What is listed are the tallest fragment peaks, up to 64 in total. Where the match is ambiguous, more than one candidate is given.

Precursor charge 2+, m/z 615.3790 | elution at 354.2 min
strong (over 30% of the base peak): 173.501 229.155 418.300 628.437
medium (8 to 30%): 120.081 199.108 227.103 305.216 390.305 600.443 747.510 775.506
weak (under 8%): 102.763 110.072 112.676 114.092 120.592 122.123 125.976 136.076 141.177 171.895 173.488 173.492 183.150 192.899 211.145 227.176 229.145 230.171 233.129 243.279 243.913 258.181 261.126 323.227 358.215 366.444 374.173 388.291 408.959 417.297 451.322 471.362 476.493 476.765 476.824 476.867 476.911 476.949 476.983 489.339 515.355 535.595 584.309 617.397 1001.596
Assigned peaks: y2 = 229.155, b1 = 418.300, b2 = 515.355, b3 = 628.437, b4 = 775.506, b6 = 1001.596, y1-H2O = 114.092, y2-H2O = 211.145, y5-H2O = 584.309, a1 = 390.305, a3 = 600.443, a4 = 747.510, int(PE-CO) = 199.108, int(PE) = 227.103, int(PLF) = 358.215, int(FPE) = 374.173, immonium F = 120.081, whole tag = 305.216
Sequence: (tmtpro)-LPLFPEPL
Probability correct: 0.95
Mods: a TMTpro tag on the N-terminus; Chemical formula: C55[13C]7H97N9[15N]2O14; Calculated mass: 1228.7392 Da; Error: +3.4 ppm; Cleavages seen: 5 of 7; Species: Mus musculus; Measured neutral mass: 1228.743 Da; Specificity: one end was not made by the enzyme; Order not fixed by the main ion series: P5-E6, P7-L8

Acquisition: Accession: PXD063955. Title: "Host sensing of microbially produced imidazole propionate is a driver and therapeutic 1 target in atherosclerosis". The sample was taken from Mus musculus. Protease used: trypsin. Run on Orbitrap Fusion, fragmented with HCD.